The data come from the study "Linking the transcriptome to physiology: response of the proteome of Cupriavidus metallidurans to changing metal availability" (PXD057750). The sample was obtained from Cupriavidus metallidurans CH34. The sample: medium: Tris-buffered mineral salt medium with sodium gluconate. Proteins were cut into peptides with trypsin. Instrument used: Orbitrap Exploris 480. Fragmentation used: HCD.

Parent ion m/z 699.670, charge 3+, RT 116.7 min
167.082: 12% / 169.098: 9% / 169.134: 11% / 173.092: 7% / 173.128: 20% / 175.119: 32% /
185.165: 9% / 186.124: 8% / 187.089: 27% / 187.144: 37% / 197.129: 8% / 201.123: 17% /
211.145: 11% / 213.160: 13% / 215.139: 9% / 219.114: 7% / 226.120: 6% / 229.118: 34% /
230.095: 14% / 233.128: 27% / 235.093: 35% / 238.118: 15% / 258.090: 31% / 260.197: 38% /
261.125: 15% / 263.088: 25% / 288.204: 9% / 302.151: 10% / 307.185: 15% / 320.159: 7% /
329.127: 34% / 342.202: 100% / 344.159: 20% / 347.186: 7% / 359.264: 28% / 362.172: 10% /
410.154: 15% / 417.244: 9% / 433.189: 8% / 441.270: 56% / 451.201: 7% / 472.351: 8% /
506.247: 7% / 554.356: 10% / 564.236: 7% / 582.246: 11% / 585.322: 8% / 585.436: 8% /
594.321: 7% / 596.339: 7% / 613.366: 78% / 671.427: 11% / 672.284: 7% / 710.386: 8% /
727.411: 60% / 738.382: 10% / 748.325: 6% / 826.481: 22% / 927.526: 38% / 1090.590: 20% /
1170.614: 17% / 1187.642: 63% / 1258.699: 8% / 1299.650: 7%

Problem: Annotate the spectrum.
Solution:
y1 175.12
a2 235.09
b2 263.09
int FAT-H2O 302.15
y5 2+ 307.19
int FAT 320.16
int PC(cam)A 329.13
int VLE 342.20
int PYT-H2O 344.16
int PYT 362.17
b3 410.15
y3 417.24
int MFAT 451.20
b5-H2O 564.24
b5 582.25
y10-H2O 2+ 585.32
y10 2+ 594.32
y5-NH3 596.34
y5 613.37
y6-NH3 710.39
y6 727.41
y7 826.48
y8 927.53
y9 1090.59
y10-NH3 1170.61
y10 1187.64
y11 1258.70

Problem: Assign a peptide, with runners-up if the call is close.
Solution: MMFATPC(cam)APYTVNPVLER, probability 99%